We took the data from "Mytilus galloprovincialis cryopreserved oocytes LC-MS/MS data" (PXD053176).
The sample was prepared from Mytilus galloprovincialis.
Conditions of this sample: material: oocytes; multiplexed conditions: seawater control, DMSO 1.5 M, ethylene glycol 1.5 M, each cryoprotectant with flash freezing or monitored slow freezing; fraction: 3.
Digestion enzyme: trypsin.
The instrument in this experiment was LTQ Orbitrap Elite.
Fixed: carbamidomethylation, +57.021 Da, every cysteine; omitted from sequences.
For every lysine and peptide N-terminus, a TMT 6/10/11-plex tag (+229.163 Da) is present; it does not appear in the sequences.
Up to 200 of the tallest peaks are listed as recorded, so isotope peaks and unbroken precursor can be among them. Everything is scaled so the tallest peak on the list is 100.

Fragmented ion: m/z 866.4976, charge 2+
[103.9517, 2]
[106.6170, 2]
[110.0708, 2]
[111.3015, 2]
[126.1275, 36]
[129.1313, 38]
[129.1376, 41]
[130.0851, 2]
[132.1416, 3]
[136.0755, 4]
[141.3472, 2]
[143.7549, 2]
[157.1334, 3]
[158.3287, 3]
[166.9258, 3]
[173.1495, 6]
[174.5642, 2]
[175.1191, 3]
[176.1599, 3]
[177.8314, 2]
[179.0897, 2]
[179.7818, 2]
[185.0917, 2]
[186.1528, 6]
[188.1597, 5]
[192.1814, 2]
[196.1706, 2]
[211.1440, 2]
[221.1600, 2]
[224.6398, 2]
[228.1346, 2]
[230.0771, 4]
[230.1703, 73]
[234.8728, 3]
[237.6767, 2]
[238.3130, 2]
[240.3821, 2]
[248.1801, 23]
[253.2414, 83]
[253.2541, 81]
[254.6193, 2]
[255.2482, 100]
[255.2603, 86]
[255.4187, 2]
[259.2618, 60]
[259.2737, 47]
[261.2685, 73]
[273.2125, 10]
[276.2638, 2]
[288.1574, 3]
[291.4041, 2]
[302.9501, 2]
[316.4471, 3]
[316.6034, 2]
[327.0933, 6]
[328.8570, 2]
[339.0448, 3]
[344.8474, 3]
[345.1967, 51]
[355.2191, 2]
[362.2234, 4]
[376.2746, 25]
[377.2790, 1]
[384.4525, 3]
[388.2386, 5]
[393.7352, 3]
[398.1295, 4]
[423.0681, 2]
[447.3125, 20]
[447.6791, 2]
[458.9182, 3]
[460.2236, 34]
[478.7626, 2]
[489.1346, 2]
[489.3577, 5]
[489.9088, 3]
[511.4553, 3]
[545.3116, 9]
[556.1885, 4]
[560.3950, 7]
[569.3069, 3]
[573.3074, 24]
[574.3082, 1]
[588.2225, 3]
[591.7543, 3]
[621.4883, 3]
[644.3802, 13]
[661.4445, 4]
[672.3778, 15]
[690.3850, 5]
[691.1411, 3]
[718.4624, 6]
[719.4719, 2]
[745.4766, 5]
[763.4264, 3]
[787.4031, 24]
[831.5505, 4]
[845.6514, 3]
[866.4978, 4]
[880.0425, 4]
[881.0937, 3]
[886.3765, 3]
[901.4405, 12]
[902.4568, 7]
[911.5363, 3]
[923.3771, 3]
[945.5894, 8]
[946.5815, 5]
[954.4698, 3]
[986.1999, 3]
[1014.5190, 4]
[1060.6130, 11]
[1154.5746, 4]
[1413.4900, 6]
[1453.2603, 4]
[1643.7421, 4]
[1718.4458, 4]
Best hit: N(deam)DLVN(deam)NLGTIAK
P(correct): 0.99
Modifications: deamidation on N1 and deamidation on N5; Elemental formula: C70[13C]8H132N16[15N]2O25; Theoretical neutral mass: 1730.9820 Da; Precursor mass error: -0.8 ppm; Share of listed intensity explained: 36%; Neutral mass: 1730.981 Da; Residues whose order the peaks leave open: none
Ion assignments:
- tag reporter, 126.13
- tag reporter, 129.13
- tag reporter, 129.14
- tag ion, 230.17
- b1, 345.20
- y1, 376.27
- y1 isotope, 377.28
- y2, 447.31
- b2, 460.22
- a3, 545.31
- y3, 560.40
- b3, 573.31
- b3 isotope, 574.31
- a4, 644.38
- y4, 661.44
- b4, 672.38
- y5, 718.46
- y5 isotope, 719.47
- b5, 787.40
- y6, 831.55
- precursor++, 866.50
- b6, 901.44
- y7, 945.59
- b7, 1014.52
- y8, 1060.61
- b9-H2O, 1154.57